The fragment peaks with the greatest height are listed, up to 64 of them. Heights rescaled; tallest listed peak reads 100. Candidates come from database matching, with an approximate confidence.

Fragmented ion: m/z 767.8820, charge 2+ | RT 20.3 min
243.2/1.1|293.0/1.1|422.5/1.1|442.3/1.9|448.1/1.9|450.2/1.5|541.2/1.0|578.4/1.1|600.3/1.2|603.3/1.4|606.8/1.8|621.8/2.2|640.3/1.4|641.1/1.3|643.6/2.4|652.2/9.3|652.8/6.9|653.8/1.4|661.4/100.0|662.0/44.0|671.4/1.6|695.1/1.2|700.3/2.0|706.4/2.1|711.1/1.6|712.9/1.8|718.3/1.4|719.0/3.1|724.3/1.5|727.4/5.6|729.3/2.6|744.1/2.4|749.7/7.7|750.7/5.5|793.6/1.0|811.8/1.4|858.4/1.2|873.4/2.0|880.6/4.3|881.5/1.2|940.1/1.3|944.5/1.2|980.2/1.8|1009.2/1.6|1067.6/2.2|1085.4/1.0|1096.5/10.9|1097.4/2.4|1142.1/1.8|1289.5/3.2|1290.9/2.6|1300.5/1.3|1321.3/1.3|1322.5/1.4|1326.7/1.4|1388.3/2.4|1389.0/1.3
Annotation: y6 = 706.4, y8 = 880.6, y10 = 1096.5, y12++ = 661.4, b12 = 1289.5, y12-H2O++ = 652.2, b10-H2O = 1067.6, y8 M+1 = 881.5, y10 M+1 = 1097.4
Proposed peptide: VNPQSESSQQGFVK
Confidence: confident, 99%
Close rivals: none close
Precursor mass error: +4.6 ppm
Explained intensity: 49%
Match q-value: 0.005
Measured neutral mass: 1533.749 Da
Order not fixed by the main ion series: V1-N2, P3-Q4, S5-E6, Q9-F12, V13-K14

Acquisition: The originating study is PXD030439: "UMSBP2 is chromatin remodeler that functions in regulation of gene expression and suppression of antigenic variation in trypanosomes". The origin of the sample is Trypanosoma brucei. Sample conditions: material: cell lysate; treatment: affinity pull-down with TbUMSBP2 bait; extract: high-salt eluate, SDS-PAGE gel band, tryptic digest. The peptides come from proteins digested with trypsin. Note that the data were acquired on LTQ Orbitrap with CID fragmentation. Fragment masses are of low resolution, good to about 0.5 m/z.